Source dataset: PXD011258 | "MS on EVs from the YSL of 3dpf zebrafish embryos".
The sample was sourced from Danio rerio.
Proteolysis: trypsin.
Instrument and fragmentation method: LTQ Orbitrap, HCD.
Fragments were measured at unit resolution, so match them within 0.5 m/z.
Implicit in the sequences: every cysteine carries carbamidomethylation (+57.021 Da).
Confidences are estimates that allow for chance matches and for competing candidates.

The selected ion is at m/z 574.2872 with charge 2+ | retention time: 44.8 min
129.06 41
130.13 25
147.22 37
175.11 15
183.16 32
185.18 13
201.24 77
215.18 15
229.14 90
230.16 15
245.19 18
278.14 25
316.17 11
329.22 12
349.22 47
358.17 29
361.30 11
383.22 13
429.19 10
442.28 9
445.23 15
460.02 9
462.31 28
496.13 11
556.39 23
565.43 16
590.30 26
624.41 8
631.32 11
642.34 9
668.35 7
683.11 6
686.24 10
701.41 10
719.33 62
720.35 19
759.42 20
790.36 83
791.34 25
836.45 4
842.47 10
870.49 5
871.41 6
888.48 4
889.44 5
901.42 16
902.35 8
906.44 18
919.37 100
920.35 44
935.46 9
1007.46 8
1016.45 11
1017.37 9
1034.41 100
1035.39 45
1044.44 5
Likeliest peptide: LDEAEQIAMK
ID confidence: 0.99
Alternative assignments: none close
Modifications: none | Formula: C48H82N12O18S | Monoisotopic mass: 1146.5591 Da | Intensity explained: 72% | Cleavages seen: 9 of 9 | Residues whose order the peaks leave open: none
Identified fragments: 147.22 is y1 +K, 278.14 is y2 +M, 349.22 is y3 +A, 462.31 is y4 +I, 590.30 is y5 +Q, 719.33 is y6 +E, 790.36 is y7 +A, 919.37 is y8 +E, 1034.41 is y9 +D, 229.14 is b2 +LD, 358.17 is b3 +E, 429.19 is b4 +A, 686.24 is b6 +EQ, 870.49 is b8 +IA, 129.06 is y1-H2O, 445.23 is y4-NH3, 901.42 is y8-H2O, 1016.45 is y9-H2O, 668.35 is b6-H2O, 201.24 is a2, 565.43 is prec-H2O++, 720.35 is y6 M+1, 791.34 is y7 M+1, 920.35 is y8 M+1, 1035.39 is y9 M+1